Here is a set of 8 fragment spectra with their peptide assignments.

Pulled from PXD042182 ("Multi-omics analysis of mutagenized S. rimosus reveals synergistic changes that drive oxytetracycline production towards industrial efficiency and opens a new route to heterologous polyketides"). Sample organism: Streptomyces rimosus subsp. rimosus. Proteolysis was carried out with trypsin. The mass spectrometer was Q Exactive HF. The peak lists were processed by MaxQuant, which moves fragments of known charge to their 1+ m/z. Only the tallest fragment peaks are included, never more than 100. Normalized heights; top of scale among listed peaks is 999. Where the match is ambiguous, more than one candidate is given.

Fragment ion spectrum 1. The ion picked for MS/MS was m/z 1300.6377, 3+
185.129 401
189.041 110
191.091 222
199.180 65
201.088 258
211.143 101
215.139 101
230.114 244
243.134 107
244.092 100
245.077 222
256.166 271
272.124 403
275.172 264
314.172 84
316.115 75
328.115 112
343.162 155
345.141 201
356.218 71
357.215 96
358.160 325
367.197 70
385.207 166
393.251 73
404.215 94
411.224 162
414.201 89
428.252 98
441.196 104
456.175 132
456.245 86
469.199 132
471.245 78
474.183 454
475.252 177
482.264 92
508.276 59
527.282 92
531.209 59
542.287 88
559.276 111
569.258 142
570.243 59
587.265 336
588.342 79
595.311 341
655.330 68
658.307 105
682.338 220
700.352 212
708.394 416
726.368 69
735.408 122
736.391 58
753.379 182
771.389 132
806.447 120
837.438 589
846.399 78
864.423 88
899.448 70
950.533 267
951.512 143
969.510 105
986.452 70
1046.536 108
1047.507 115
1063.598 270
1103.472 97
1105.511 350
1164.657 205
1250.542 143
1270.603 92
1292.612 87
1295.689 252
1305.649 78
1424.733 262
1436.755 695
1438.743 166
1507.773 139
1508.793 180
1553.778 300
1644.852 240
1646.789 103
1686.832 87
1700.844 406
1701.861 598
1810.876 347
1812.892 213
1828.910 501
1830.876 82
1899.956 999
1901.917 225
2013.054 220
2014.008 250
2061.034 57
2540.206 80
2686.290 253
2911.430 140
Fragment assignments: y3 +AGK (275.172) | y4 +E (404.215) | y5 +A (475.252) | y6 +L (588.342) | y7 +F (735.408) | y8 +A (806.447) | y9 +Y (969.510) | y14 (1436.755) | y15 +A (1507.773) | y16 +H (1644.852) | y20 (2061.034) | y25 (2686.290) | b2 +AL (185.129) | b3 +A (256.166) | b4 +E (385.207) | b5 +A (456.245) | b6 +A (527.282) | b11 (986.452) | y9-H2O (951.512) | y35-H2O(2+) (1812.892) | b4-H2O (367.197) | b29-H2O (2911.430) | b32-H2O(2+) (1646.789) | a4 (357.215) | a5 (428.252) | int AEA (272.124) | int LAE (314.172) | int DAE (316.115) | int AEAA (343.162) | int ELL (356.218) | y15+i (1508.793)
Best candidate: ALAEAAGSDAELLFSFEDSETVHAPAEAVYAFLAEAGK via the M+2 peak (good)
Calculated mass: 3896.8632 Da
Backbone bonds with an ion: 18 of 37
Taxon: Streptomyces rimosus
Neutral mass: 3898.891 Da (M+2 peak)

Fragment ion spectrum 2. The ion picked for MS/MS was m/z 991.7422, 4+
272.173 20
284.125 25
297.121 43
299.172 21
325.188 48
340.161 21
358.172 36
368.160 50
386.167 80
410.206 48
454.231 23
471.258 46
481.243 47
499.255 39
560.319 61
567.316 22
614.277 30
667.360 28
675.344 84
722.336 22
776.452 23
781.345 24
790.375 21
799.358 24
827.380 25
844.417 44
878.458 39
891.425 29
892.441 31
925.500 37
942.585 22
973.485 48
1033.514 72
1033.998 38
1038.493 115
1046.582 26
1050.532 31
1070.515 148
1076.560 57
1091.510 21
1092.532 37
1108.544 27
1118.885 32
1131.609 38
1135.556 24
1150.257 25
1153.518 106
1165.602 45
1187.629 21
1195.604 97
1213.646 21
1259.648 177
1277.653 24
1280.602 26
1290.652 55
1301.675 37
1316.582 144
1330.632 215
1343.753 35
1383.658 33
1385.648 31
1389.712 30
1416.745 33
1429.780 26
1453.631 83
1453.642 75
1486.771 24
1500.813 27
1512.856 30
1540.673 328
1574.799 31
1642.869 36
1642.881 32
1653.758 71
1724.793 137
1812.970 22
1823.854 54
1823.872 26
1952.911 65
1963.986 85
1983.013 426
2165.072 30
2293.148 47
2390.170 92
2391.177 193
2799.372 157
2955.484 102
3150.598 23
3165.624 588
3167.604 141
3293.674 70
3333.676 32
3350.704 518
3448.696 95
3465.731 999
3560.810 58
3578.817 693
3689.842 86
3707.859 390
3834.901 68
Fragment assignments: y4 (560.319) | y5 +D (675.344) | y6 +D (790.375) | y7 +T (891.425) | y8 +F (1038.493) | y9 +D (1153.518) | y10 +Y (1316.582) | y11 +H (1453.631) | y12 +S (1540.673) | y13 +I (1653.758) | y13(2+) (827.380) | y14 +A (1724.793) | y15 +V (1823.854) | y16 +E (1952.911) | y17(2+) +L (1033.514) | y18 +V (2165.072) | y20 +GA (2293.148) | y21 +P (2390.170) | y21(2+) (1195.604) | y26 (2799.372) | y27 +R (2955.484) | y29 +PL (3165.624) | y30 +Q (3293.674) | y31 +G (3350.704) | y32 +N(+0.98) (3465.731) | y33 +L (3578.817) | y34 +E (3707.859) | b5 (386.167) | b6 +L (499.255) | b7 +N(+0.98) (614.277) | b9 +GQ (799.358) | b12 +PLR (1165.602) | b17 (1574.799) | b34(3+) (1135.556) | y31-NH3 (3333.676) | y32-NH3 (3448.696) | y33-H2O (3560.810) | y34-H2O (3689.842) | b5-H2O (368.160) | b6-H2O (481.243) | b9-H2O (781.345) | b14-H2O (1301.675) | a5 (358.172) | a6 (471.258) | int PGAV (325.188) | int PGSPA (410.206) | int PGAVLE (567.316) | y7+i (892.441) | y21+i (2391.177)
Best candidate: GAGAELN(+0.98)GQPLRPGSPAPGAVLEVAISHYDFTDDEQKR (firm)
Calculated mass: 3962.9399 Da
Precursor error: -0.0 ppm
Backbone bonds with an ion: 25 of 37
Taxon: Streptomyces rimosus
Neutral mass: 3962.940 Da

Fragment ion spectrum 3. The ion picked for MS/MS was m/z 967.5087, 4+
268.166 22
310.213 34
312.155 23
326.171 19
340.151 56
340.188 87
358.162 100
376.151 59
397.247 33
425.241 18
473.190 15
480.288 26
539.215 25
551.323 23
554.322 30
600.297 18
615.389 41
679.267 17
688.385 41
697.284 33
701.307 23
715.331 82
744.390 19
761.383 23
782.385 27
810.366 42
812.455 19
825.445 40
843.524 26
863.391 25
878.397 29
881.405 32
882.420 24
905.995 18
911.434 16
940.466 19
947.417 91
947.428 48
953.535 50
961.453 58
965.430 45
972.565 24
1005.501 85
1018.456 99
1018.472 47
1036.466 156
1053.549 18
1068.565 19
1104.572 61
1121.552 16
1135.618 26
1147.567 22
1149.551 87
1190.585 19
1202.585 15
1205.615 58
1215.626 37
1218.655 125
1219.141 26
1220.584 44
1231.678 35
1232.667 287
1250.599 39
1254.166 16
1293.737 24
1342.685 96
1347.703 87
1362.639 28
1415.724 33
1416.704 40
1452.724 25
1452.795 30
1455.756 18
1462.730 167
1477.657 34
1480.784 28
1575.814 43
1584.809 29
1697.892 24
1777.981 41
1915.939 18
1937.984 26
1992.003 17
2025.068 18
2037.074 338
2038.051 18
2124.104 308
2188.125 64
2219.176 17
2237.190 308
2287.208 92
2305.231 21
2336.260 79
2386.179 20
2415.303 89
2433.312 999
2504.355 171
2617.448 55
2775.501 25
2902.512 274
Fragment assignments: y4 (480.288) | y5 +A (551.323) | y6 +H (688.385) | y7 +H (825.445) | y8 +K (953.535) | y9 +D (1068.565) | y10 +H (1205.615) | y11 +H (1342.685) | y12 +L (1455.756) | y13 +E (1584.809) | y14 +I (1697.892) | y15(2+) +I (905.995) | y17 +PE (2037.074) | y18 +S (2124.104) | y19 +I (2237.190) | y20 +V (2336.260) | y21 +P (2433.312) | y22 +A (2504.355) | y23 +L (2617.448) | y25 +SA (2775.501) | b5 (554.322) | b11 (1250.599) | y18-H2O(2+) (1053.549) | y19-H2O (2219.176) | y21-H2O (2415.303) | b13-H2O (1416.704) | int APV (268.166) | int PVI (310.213) | int LPE (340.188) | int PYD (376.151) | int PVIS (397.247) | int PYDY (539.215) | int PELPY (600.297) | int PYDYSA (697.284) | int PELPYD (715.331) | y17+i (2038.051)
Best candidate: TLPELPYDYSALAPVISPEIIELHHDKHHAAYVK (firm)
Calculated mass: 3866.0043 Da
Precursor error: +0.4 ppm
Backbone bonds with an ion: 21 of 33
Taxon: Streptomyces rimosus
Neutral mass: 3866.006 Da

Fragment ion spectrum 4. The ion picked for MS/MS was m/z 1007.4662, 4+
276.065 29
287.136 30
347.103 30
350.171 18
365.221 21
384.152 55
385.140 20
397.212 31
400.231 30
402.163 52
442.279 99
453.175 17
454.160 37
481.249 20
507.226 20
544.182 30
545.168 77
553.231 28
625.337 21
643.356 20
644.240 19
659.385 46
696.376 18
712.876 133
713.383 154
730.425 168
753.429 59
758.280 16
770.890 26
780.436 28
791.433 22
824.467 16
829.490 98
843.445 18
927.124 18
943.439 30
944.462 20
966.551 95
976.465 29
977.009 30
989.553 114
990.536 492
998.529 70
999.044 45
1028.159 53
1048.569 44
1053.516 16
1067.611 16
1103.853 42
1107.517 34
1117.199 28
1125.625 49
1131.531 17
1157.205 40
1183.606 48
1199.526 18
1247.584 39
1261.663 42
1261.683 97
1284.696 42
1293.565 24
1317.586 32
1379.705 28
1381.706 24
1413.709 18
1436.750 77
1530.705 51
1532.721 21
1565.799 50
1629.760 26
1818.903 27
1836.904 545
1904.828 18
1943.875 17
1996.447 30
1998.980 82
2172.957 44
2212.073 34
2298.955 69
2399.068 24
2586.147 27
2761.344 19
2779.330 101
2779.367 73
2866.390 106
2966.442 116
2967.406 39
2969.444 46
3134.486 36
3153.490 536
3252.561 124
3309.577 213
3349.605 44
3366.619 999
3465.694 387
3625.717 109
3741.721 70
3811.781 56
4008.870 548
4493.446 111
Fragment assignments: y7 (659.385) | y8 +A (730.425) | y9 +V (829.490) | y10 +H (966.551) | y11 +T (1067.611) | y13 +HG (1261.683) | y14(2+) +Y (712.876) | y18 (1836.904) | y19(2+) +D (976.465) | y21 +PY (2212.073) | y26 (2779.330) | y26(3+) (927.124) | y27 +S (2866.390) | y28 +T (2967.406) | y29(3+) +D (1028.159) | y30 +A (3153.490) | y31 +V (3252.561) | y32 +G (3309.577) | y32(3+) (1103.853) | y33 +G (3366.619) | y34 +V (3465.694) | y35 +C(+57.02) (3625.717) | y36(3+) +N(+0.98) (1247.584) | y37 +A (3811.781) | b3 +QSA (287.136) | b4 +N(+0.98) (402.163) | y18-H2O (1818.903) | y26-H2O (2761.344) | y29-H2O(2+) (1532.721) | y33-NH3 (3349.605) | b4-H2O (384.152) | b4-NH3 (385.140) | b5-H2O (544.182) | b5-NH3 (545.168) | b6-NH3 (644.240) | b8-NH3 (758.280) | b21-H2O (2172.957) | b25-NH3(2+) (1293.565) | int N(+0.98)C(+57.02) (276.065) | int AN(+0.98)C(+57.02) (347.103) | y14(2+)+i (713.383)
Best candidate: QSAN(+0.98)C(+57.02)VGGVADTSPGAWRPYDPAEDYHGTHVAGTIAAAR (good)
Calculated mass: 4025.8351 Da
Precursor error: +0.1 ppm
Backbone bonds with an ion: 22 of 38
Taxon: Streptomyces rimosus
Neutral mass: 4025.836 Da

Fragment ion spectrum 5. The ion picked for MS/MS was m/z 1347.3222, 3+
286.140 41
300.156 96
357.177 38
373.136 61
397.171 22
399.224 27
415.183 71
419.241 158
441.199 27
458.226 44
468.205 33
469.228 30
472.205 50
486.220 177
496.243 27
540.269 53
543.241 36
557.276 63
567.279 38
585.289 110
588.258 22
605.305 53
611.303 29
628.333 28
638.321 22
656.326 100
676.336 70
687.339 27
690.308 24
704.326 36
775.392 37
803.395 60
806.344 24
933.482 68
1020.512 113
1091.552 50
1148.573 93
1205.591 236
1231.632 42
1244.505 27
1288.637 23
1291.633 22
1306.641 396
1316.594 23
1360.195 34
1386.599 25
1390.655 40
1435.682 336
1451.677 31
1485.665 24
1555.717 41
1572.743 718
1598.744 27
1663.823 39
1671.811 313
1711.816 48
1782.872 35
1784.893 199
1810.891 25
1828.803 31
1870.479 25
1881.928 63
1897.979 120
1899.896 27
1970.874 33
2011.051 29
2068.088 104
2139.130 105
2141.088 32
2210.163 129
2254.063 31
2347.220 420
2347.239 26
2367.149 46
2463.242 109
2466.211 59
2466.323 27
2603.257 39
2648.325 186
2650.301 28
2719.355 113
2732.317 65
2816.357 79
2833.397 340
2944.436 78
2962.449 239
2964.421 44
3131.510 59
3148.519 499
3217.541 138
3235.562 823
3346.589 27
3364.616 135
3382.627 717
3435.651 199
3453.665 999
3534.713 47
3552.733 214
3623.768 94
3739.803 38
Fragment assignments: y3 +PFR (419.241) | y5 +GE (605.305) | y6 +A (676.336) | y9 +GTV (933.482) | y10 +S (1020.512) | y11 +A (1091.552) | y12 +G (1148.573) | y14 +TG (1306.641) | y15 +E (1435.682) | y16 +H (1572.743) | y17 +V (1671.811) | y18 +L (1784.893) | y19 +L (1897.979) | y20 +L (2011.051) | y21 +G (2068.088) | y22 +A (2139.130) | y23 +A (2210.163) | y24 +H (2347.220) | y25(2+) +D (1231.632) | y26 +W (2648.325) | y27 +A (2719.355) | y27(2+) (1360.195) | y29 +EN (2962.449) | y30 +W (3148.519) | y31 +S (3235.562) | y32 +F (3382.627) | y33 +A (3453.665) | y34 +V (3552.733) | y35 +A (3623.768) | b3 +GEL (300.156) | b4 +D (415.183) | b5 +A (486.220) | b6 +V (585.289) | b7 +A (656.326) | b8 +F (803.395) | b16 (1828.803) | b18 +AA (1970.874) | b21 +GLL (2254.063) | b22 +L (2367.149) | b23 +V (2466.211) | b24 +H (2603.257) | b25 +E (2732.317) | y14-H2O (1288.637) | y16-NH3 (1555.717) | y29-H2O (2944.436) | y30-NH3 (3131.510) | y31-H2O (3217.541) | y32-H2O (3364.616) | y33-H2O (3435.651) | y34-H2O (3534.713) | b4-H2O (397.171) | b5-H2O (468.205) | b6-H2O (567.279) | b7-H2O (638.321) | b26-NH3 (2816.357) | a5 (458.226) | a7 (628.333) | a8 (775.392) | int DAV (286.140) | int DAVA (357.177) | int LDAV (399.224)
Best candidate: GELDAVAFSWENAWDHAAGLLLVHETGGASGTVAGEPFR via the M+2 peak (firm)
Calculated mass: 4036.9344 Da
Backbone bonds with an ion: 29 of 38
Taxon: Streptomyces rimosus
Neutral mass: 4038.945 Da (M+2 peak)

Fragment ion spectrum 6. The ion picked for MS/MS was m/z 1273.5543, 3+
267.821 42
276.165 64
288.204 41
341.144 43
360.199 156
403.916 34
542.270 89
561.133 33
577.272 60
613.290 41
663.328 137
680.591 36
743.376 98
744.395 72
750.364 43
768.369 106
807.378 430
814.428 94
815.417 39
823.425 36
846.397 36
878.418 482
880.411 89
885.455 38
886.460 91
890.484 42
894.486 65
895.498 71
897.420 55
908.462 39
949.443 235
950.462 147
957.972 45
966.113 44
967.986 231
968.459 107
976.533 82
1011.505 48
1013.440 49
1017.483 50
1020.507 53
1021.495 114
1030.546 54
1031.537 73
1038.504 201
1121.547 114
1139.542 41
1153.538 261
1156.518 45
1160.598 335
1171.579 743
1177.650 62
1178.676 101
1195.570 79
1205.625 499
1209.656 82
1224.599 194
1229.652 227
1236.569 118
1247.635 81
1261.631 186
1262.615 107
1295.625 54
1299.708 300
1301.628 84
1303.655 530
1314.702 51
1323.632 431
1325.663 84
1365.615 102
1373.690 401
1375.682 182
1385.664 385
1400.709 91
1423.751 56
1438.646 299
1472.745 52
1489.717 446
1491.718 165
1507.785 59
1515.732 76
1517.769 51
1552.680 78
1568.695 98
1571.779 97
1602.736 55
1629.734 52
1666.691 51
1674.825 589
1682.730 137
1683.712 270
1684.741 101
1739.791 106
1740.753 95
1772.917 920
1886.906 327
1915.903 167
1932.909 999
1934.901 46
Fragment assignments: y3 +GQR (360.199) | y6 +GM(+15.99)V (663.328) | y7 +S (750.364) | y8 +G (807.378) | y9 +A (878.418) | y10 +A (949.443) | y11 +A (1020.507) | y12 +T (1121.547) | y13 +D (1236.569) | y14 +E (1365.615) | y17 +DDA (1666.691) | b6 (542.270) | b8 +PE (768.369) | b12 (1038.504) | b13 +D (1153.538) | b13(2+) (577.272) | b15 +AV (1323.632) | b16 +D (1438.646) | b18 +ED (1682.730) | b19 +G (1739.791) | y8-CH4SO (743.376) | y9-CH4SO (814.428) | y10-CH4SO (885.455) | y14-CH4SO (1301.628) | b11-NH3 (950.462) | b12-NH3 (1021.495) | a15 (1295.625) | int PQD (341.144) | y10-CH4SO+i (886.460) | b18+i (1683.712) | b18+2i (1684.741)
Best candidate: AGGAERPEGAAADAVDEDGPQDADDAEDTAAAGSGM(+15.99)VGQR via the M+2 peak (good)
Calculated mass: 3815.6049 Da
Backbone bonds with an ion: 19 of 39
Taxon: Streptomyces rimosus
Neutral mass: 3817.641 Da (M+2 peak)

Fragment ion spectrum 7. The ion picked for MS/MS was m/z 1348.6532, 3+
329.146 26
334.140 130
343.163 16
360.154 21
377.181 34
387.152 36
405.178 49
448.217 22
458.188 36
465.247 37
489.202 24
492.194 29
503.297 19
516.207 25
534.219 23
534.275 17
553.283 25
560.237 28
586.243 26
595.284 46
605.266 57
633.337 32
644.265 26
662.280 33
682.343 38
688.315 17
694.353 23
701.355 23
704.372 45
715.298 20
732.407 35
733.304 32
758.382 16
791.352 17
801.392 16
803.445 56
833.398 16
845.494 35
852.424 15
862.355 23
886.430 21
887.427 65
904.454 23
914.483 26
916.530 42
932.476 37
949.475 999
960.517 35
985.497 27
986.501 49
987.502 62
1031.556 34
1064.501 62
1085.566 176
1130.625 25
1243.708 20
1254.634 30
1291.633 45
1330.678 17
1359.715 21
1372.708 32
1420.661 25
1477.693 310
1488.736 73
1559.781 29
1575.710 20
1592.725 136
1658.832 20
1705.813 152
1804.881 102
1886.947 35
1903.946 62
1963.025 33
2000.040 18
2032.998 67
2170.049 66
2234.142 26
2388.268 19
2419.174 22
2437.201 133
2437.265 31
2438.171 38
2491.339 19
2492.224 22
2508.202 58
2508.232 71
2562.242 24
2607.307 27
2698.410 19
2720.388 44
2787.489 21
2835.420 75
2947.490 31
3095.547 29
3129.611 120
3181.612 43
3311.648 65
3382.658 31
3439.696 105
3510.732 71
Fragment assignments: y3 +DSR (377.181) | y4 +A (448.217) | y5 +F (595.284) | y6 +V (694.353) | y8 +GT (852.424) | y9 +P (949.475) | y10 +D (1064.501) | y12 +NL (1291.633) | y13 +E (1420.661) | y14 +G (1477.693) | y15 +N(+0.98) (1592.725) | y16 +L (1705.813) | y17 +V (1804.881) | y18 +V (1903.946) | y19 +E (2032.998) | y20 +H (2170.049) | y23 +PAV (2437.201) | y24 +A (2508.232) | y24(2+) (1254.634) | y25 +V (2607.307) | y26 +L (2720.388) | y27 +D (2835.420) | y31 (3311.648) | y32 +A (3382.658) | y33 +G (3439.696) | y34 +A (3510.732) | b3 +FDA (334.140) | b4 +A (405.178) | b5 +E (534.219) | b6 +A (605.266) | b7 +G (662.280) | b9 +AE (862.355) | y3-NH3 (360.154) | y15-NH3 (1575.710) | y23-H2O (2419.174) | b5-H2O (516.207) | b7-H2O (644.265) | b8-H2O (715.298) | int AEAG (329.146) | int NLD (343.163) | int DAAE (387.152) | int VHEV (465.247) | int PAVHE (534.275) | int PAVHEV (633.337) | y23+i (2438.171)
Best candidate: FDAAEAGAESFIDLVAPAVHEVVLN(+0.98)GENLDPGTVFADSR (firm)
Calculated mass: 4042.9436 Da
Precursor error: -1.4 ppm
Backbone bonds with an ion: 28 of 38
Taxon: Streptomyces rimosus
Neutral mass: 4042.938 Da

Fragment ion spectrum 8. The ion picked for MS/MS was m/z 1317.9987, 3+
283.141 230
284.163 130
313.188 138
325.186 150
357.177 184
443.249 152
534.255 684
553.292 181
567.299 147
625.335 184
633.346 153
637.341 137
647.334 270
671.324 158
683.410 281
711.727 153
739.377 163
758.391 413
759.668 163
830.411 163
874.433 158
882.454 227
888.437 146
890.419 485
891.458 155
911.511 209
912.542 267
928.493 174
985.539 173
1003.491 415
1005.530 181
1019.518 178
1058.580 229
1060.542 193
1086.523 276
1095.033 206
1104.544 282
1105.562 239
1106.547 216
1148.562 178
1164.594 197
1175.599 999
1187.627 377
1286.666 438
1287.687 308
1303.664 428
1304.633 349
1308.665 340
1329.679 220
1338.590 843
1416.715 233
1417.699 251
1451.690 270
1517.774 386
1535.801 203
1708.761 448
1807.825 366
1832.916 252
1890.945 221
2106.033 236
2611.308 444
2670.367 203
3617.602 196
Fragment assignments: y5 (534.255) | y6 +I (647.334) | y8 +NE (890.419) | y9 +I (1003.491) | y10 +T (1104.544) | y11 +A (1175.599) | y12 +Q (1303.664) | y13 +L (1416.715) | y14 +T (1517.774) | y17 +PFA (1832.916) | y20 +TDG (2106.033) | b6 (683.410) | b8 +LD (911.511) | b9 +F (1058.580) | b10 +E (1187.627) | b11 +V (1286.666) | y10-H2O (1086.523) | b5-NH3 (567.299) | b5-NH3(2+) (284.163) | int LQA (313.188) | int EVQ (357.177) | y10+i (1105.562) | y10+2i (1106.547) | b11+i (1287.687) | y13+i (1417.699)
Best candidate: KVEVQVLDFEVGDSVTVTDGPFATLQATINEINADSK via the M+2 peak (good)
Calculated mass: 3948.9844 Da
Backbone bonds with an ion: 16 of 36
Taxon: Streptomyces rimosus
Neutral mass: 3950.974 Da (M+2 peak)